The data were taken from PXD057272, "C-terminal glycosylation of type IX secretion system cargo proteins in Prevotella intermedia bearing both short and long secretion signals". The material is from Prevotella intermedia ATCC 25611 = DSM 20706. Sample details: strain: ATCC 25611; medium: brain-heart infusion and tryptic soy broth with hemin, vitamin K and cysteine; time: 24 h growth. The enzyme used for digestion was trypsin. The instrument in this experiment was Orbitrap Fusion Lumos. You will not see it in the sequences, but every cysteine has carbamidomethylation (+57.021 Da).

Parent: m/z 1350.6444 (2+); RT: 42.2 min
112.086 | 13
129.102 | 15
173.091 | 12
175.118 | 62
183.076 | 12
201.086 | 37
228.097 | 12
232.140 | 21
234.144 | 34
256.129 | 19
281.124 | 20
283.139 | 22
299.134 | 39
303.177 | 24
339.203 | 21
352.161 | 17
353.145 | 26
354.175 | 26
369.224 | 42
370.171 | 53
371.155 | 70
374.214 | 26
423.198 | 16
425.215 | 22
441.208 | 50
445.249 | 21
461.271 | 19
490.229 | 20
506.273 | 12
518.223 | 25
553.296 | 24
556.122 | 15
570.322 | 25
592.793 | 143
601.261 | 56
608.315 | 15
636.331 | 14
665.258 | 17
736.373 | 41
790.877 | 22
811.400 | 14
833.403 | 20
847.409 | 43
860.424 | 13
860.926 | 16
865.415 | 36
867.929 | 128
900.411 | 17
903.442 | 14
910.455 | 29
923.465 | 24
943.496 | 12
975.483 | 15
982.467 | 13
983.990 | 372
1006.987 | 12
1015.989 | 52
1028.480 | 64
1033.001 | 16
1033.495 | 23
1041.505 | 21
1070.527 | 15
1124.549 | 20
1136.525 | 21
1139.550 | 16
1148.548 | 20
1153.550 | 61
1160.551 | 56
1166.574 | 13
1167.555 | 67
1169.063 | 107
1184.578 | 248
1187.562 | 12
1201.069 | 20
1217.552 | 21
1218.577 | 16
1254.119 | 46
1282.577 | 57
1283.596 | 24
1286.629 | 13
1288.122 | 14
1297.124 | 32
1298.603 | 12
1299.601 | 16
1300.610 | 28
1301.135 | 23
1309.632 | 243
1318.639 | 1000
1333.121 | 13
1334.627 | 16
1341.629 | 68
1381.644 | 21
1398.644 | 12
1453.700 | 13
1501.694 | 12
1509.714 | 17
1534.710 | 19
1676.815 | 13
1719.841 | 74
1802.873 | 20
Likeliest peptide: EAVPGTDFM[+15.9949]PLQVDYREQYAAAGR
ID confidence: 0.99
Calculated monoisotopic mass: 2699.2650 Da
Precursor error: +3.4 ppm
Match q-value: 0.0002
Source protein: Polyribonucleotide nucleotidyltransferase (pnp, A0A2G9IGZ6)
Species: Prevotella intermedia
Neutral mass: 2699.274 Da
Assigned peaks: 1318.639 precursor-CH4SO++; 983.990 y17-CH4SO++; 1184.578 y10; 1169.063 y21-CH4SO++; 1719.841 y15-NH3; 371.155 internal-PGTD; 1341.629 precursor-H2O++; 1167.555 y10-NH3; 175.118 y1; 1282.577 y11-NH3; 1015.989 y17++; 847.409 y8-H2O; 736.373 y7; 201.086 b2; 865.415 y8; 374.214 y4; 518.223 internal-PGTDF; 553.296 internal-PLQVD; 303.177 y3; 445.249 y5; 232.140 y2; 339.203 internal-PLQ; 1381.644 y12-NH3; 1201.069 y21++; 256.129 internal-PGT; 665.258 internal-PGTDFM[+15.9949]; 900.411 b9-CH4SO; 1509.714 y13-NH3; 860.926 y15-NH3++ isotope; 1299.601 y11; 608.315 y6; 811.400 y14-H2O++; 1166.574 y10-H2O; 112.086 R-NH3 immonium; 860.424 y15-NH3++; 183.076 b2-H2O; 173.091 a2; 1006.987 y17-H2O++